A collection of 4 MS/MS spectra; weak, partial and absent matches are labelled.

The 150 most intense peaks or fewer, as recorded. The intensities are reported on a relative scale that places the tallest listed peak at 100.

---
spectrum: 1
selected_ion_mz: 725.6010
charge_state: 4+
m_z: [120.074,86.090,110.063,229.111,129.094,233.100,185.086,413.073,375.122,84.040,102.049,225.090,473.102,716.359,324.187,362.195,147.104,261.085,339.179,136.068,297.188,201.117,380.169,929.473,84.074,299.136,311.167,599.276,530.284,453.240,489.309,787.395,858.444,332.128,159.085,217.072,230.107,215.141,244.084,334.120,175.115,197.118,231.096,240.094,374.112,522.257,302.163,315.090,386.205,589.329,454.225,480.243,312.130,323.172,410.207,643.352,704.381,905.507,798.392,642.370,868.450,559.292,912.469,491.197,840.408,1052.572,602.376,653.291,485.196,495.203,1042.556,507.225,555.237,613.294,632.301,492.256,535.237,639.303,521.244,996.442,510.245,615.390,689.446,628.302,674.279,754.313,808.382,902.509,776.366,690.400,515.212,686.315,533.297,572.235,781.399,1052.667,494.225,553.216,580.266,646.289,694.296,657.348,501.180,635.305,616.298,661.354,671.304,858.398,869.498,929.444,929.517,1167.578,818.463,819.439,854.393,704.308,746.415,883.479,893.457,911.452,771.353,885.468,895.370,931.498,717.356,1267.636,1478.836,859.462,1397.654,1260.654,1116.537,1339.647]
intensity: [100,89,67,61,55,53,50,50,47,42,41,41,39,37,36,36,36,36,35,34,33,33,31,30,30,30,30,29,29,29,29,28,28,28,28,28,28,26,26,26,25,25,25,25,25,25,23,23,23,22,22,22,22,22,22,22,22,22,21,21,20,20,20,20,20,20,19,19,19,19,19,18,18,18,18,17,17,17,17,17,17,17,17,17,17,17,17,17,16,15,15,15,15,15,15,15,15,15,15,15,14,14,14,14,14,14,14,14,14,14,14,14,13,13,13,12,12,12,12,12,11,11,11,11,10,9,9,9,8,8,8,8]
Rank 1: EMMFTSNQAHDQNITVFSESLTGAIK
Confidence in the match: tentative
Precursor neutral mass: 2898.375 Da
Ions assigned: y5 489.31, y6 602.38, y8 818.46, y9 905.51, y10 1052.57

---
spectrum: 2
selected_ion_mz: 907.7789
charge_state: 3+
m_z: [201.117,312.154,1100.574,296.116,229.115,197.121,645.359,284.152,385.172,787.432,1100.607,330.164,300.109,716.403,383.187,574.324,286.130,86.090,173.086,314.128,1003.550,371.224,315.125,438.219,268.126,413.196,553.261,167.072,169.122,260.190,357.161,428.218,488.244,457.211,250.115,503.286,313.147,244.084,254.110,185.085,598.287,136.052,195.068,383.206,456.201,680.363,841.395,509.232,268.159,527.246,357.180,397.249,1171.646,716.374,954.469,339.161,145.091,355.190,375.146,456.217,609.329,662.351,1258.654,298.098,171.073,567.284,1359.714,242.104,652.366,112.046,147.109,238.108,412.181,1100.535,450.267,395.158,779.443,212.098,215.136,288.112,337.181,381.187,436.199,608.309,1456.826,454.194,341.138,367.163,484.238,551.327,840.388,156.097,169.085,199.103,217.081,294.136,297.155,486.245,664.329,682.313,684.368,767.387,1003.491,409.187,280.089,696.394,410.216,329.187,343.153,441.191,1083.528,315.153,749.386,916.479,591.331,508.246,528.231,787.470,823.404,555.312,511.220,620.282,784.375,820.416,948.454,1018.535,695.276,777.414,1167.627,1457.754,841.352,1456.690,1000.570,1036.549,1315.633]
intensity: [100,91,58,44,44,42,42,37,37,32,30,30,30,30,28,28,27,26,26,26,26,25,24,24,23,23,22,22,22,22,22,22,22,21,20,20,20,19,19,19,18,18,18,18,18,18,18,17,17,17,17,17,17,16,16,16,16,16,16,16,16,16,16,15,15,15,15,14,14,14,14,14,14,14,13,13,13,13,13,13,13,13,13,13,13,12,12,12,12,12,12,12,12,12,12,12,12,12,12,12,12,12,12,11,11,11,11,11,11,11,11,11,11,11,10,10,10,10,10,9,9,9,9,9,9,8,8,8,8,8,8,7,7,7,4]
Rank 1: DITAS(ph)PVLSETAPTSAPSEAAAANEIK
Confidence in the match: doubtful
Other candidates: DITASPVLSET(ph)APTSAPSEAAAANEIK (doubtful); DITASPVLS(ph)ETAPTSAPSEAAAANEIK (doubtful); DITASPVLSETAPT(ph)SAPSEAAAANEIK (doubtful)
Too few site-determining ions to place the modification firmly.
Precursor neutral mass: 2720.315 Da
Ions assigned for the leading candidate: y4 503.29, y5 574.32, y6 645.36, y7 716.40, y8 787.43, y9 916.48, y10 1003.49, y11 1100.57, y13 1258.65, b2 229.12, b3 330.16, y3-H2O 371.22, y11-NH3 1083.53, b3-H2O 312.15, b4-H2O 383.19, b6-H3PO4 567.28, b8-H3PO4 779.44, int. NEI 357.18, int. APSE 385.17, int. PVLS 397.25, int. ANEI 428.22, int. PSEAAA 527.25

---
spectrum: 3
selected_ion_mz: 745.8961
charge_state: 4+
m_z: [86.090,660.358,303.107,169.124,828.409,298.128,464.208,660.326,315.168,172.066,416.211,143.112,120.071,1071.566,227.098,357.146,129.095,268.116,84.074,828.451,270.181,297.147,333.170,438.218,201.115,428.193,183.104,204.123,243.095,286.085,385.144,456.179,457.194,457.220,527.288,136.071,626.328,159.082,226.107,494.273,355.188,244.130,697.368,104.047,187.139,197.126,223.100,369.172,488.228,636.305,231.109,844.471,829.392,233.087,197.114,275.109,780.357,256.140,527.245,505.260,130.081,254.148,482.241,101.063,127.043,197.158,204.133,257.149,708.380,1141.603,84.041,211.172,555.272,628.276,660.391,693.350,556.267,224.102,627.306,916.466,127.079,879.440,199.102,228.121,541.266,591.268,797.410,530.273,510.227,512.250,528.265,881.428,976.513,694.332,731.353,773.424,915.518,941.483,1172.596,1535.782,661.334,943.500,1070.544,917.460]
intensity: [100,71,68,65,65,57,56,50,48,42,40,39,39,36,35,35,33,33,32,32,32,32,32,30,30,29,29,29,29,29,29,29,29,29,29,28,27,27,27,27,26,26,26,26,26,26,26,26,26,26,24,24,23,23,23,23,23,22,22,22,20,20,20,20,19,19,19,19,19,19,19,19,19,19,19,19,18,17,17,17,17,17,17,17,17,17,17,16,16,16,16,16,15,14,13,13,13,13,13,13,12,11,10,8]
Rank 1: GNMVAVVTDGTAVLGLGNIGPEAALPVMEGK
Confidence in the match: fairly confident
Calculated monoisotopic mass: 2979.5409 Da
Bond coverage: 8 of 30
Species: Bacillus subtilis
Precursor neutral mass: 2979.555 Da
Residues the ladder does not order: G1-M3, V4-G20, P21-A23, P26-V27, G30-K31
Ions assigned: y2 204.13, y3 333.17, y4 464.21, y6 660.33, y7 773.42, y8 844.47, y11 1141.60, b3 303.11, y3-H2O 315.17, b3-NH3 286.09, b4-NH3 385.14, b5-NH3 456.18, a3 275.11, y6 13C 661.33

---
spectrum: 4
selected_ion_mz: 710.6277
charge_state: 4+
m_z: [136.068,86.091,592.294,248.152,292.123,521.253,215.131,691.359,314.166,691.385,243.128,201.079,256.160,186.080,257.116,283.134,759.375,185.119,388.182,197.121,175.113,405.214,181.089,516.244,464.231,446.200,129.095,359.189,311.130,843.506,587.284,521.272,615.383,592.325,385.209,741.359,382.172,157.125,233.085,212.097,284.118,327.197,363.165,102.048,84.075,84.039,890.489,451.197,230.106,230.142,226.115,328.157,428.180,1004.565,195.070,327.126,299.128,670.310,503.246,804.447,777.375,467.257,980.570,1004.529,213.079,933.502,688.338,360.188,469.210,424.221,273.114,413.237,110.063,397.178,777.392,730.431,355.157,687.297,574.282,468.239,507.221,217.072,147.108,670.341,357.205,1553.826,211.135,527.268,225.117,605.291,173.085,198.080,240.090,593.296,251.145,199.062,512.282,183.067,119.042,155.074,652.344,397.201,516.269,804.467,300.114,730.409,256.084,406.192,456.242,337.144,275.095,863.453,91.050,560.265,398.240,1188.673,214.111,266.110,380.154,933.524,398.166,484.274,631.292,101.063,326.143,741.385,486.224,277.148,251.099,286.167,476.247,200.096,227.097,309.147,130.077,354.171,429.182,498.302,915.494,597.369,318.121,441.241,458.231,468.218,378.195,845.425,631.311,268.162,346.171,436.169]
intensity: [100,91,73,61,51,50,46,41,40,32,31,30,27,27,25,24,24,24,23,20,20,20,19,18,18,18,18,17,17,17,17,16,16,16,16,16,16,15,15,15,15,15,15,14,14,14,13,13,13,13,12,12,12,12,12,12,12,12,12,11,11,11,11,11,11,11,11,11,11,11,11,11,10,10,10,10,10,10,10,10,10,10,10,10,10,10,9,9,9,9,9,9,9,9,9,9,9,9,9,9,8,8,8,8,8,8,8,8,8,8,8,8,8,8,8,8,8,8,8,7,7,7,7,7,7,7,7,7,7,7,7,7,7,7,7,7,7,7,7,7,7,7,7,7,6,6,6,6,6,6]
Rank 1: ELYQATAIYSANAAAIAIAEIVAGSETK
Confidence in the match: fairly confident
Calculated monoisotopic mass: 2838.4651 Da
Bond coverage: 10 of 27
Species: Bacillus subtilis
Precursor neutral mass: 2838.482 Da
Residues the ladder does not order: E1-Y3, Q4-A5, T6-A7, I8-I18, S25-K28
Ions assigned: y4 464.23, y5 521.25, y6 592.29, y7 691.36, y8 804.45, y9 933.50, y9^2+ 467.26, y10 1004.53, b3 406.19, b5 605.29, b7 777.38, y3-H2O 359.19, y5-H2O 503.25, y6-H2O 574.28, y9-H2O 915.49, b3-H2O 388.18, b4-H2O 516.24, b5-H2O 587.28, b6-H2O 688.34, b7-H2O 759.38, a3 378.20, int. YQA 363.17, int. AIAE 385.21, int. LYQ 405.21, int. AEIV 413.24, int. LYQA 476.25, y6 13C 593.30

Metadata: The analysed material came from Bacillus subtilis. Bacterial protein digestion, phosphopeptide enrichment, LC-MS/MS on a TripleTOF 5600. Recorded for this sample: extract: phosphopeptide enrichment. Proteins were proteolysed with trypsin. Note that the instrument was TripleTOF 5600.